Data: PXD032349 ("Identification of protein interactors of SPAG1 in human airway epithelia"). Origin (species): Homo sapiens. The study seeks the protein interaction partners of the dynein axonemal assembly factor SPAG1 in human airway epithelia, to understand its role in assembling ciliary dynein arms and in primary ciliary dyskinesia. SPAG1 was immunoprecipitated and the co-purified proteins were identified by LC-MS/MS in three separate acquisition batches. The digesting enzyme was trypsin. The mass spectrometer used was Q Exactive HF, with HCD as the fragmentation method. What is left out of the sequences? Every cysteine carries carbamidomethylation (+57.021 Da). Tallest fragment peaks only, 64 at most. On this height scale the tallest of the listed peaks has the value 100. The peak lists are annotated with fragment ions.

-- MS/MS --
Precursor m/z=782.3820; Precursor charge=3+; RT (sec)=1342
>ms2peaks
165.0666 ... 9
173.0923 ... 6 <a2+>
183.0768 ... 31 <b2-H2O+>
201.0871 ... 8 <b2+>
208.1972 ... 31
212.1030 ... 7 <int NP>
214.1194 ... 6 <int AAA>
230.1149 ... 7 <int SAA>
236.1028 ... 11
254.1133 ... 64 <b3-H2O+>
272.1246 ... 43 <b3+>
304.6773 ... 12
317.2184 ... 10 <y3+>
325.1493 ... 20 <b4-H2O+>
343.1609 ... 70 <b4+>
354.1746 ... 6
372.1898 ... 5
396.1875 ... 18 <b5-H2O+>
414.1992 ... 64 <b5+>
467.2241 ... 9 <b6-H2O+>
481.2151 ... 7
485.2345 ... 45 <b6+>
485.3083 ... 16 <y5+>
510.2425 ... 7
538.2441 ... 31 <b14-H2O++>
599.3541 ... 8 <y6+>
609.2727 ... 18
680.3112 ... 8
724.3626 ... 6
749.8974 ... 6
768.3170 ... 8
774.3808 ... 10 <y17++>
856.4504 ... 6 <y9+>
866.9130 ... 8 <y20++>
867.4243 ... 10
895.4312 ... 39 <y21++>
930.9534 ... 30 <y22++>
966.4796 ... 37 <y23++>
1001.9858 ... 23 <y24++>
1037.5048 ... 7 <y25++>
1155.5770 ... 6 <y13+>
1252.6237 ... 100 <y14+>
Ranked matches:
#1 (ac)-ASAAAAAGGGATGHPGGGQGAENPAGLK (high, 90%)
PTMs: acetylation on the N-terminus; Chemical formula: C96H153N33O36; Theoretical neutral mass: 2344.1156 Da; Mass error: +3.7 ppm; Matched intensity: 83%; Backbone bonds with an ion: 14 of 27; Organism: Homo sapiens; Observed mass: 2344.124 Da